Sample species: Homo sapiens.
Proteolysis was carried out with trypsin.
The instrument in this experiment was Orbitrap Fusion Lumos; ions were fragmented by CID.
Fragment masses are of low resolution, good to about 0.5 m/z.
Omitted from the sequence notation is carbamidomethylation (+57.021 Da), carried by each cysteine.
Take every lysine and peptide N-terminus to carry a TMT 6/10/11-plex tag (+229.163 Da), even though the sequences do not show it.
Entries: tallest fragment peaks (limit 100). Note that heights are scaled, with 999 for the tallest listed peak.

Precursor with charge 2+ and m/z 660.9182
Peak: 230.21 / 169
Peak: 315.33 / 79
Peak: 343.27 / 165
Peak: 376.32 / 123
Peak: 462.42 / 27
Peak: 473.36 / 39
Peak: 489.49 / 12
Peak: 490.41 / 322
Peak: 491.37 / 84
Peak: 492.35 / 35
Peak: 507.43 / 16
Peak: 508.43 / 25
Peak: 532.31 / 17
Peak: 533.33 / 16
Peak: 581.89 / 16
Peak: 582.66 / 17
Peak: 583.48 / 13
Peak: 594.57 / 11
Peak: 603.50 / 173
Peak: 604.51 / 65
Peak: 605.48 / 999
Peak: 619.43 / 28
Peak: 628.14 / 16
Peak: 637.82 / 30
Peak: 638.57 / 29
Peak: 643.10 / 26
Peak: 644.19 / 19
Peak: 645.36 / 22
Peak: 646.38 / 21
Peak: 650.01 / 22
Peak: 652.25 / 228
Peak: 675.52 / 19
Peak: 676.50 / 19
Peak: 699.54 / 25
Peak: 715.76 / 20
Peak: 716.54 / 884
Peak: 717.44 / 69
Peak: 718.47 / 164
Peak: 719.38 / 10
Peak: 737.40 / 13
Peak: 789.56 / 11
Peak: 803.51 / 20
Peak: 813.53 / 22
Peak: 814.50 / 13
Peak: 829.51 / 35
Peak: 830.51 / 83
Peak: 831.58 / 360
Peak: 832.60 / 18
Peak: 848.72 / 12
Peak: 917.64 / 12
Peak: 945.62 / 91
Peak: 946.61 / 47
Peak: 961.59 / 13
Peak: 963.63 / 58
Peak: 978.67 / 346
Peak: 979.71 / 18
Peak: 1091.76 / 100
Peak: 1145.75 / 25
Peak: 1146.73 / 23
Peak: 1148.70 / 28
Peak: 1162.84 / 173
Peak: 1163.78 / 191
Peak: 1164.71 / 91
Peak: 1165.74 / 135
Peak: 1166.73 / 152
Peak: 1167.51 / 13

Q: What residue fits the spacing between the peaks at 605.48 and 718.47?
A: A residue mass of 113.08, that of leucine or isoleucine (L/I), matches the observed gap of 112.99.

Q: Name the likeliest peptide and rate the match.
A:
  LFDLLNK 95%

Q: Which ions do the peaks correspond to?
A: 376.32: y(1), 603.50: y(3), 716.54: y(4), 831.58: y(5), 978.67: y(6), 343.27: b(1), 605.48: b(3), 718.47: b(4), 945.62: b(6), 699.54: y(4)-NH3, 315.33: a(1), 462.42: a(2), 803.51: a(5), 490.41: y(2) or b(2), 652.25: prec-H2O²⁺, 604.51: y(3) 13C, 717.44: y(4) 13C, 719.38: b(4) 13C, 832.60: y(5) 13C, 946.61: b(6) 13C, 979.71: y(6) 13C

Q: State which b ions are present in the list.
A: b1, b3, b4 and b6.

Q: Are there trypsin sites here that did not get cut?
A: No site was missed.

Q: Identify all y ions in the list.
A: y1, y3, y4, y5 and y6.